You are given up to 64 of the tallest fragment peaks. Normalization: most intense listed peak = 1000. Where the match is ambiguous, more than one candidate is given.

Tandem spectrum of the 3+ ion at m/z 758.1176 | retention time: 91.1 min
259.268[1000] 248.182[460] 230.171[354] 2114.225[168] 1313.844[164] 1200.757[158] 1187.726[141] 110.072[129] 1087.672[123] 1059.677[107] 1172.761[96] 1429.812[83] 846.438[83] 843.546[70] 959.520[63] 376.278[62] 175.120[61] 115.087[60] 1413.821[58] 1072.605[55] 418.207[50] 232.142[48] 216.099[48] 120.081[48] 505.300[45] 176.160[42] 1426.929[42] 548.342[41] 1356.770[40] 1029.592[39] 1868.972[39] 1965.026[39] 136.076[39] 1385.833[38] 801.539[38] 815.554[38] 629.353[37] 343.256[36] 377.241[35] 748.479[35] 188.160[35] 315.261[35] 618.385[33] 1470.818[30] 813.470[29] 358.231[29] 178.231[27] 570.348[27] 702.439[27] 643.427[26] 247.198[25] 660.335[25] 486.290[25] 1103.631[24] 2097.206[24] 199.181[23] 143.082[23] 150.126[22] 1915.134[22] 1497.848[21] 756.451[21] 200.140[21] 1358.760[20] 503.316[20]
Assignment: [TMT6plex]-QQK[TMT6plex]PFLLISVIEGEGR (confident)
Calculated monoisotopic mass: 2271.3356 Da
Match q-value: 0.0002
Observed mass: 2271.331 Da
Fragment matches:
259.268[1000] [?] 248.182[460] [?] 230.171[354] [intact tag] 2114.225[168] [?] 1313.844[164] [b7] 1200.757[158] [b6] 1187.726[141] [?] 110.072[129] [?] 1087.672[123] [b5] 1059.677[107] [a5] 1172.761[96] [a6] 1429.812[83] [y13] 846.438[83] [y8] 843.546[70] [b3] 959.520[63] [y9] 376.278[62] [?] 175.120[61] [y1] 115.087[60] [?] 1413.821[58] [?] 1072.605[55] [y10] 418.207[50] [y4] 232.142[48] [y2] 216.099[48] [?] 120.081[48] [imm F] 505.300[45] [?] 176.160[42] [?] 1426.929[42] [b8] 548.342[41] [?] 1356.770[40] [?] 1029.592[39] [?] 1868.972[39] [?] 1965.026[39] [?] 136.076[39] [?] 1385.833[38] [?] 801.539[38] [?] 815.554[38] [a3] 629.353[37] [?] 343.256[36] [?] 377.241[35] [?] 748.479[35] [b9-H2O(2+)] 188.160[35] [?] 315.261[35] [?] 618.385[33] [?] 1470.818[30] [?] 813.470[29] [?] 358.231[29] [b1] 178.231[27] [?] 570.348[27] [?] 702.439[27] [?] 643.427[26] [?] 247.198[25] [?] 660.335[25] [y6] 486.290[25] [b2] 1103.631[24] [?] 2097.206[24] [?] 199.181[23] [?] 143.082[23] [?] 150.126[22] [?] 1915.134[22] [y15] 1497.848[21] [?] 756.451[21] [?] 200.140[21] [?] 1358.760[20] [?] 503.316[20] [?]

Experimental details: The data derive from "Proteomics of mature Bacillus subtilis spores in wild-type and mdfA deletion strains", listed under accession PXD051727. Taxon: Bacillus subtilis PY79. Experimental condition: strain: PY79; material: mature spores; extract: high pH reversed-phase peptide fraction; fraction: 7. Protease for the digest: trypsin. The mass spectrometer used for acquisition was Orbitrap Fusion.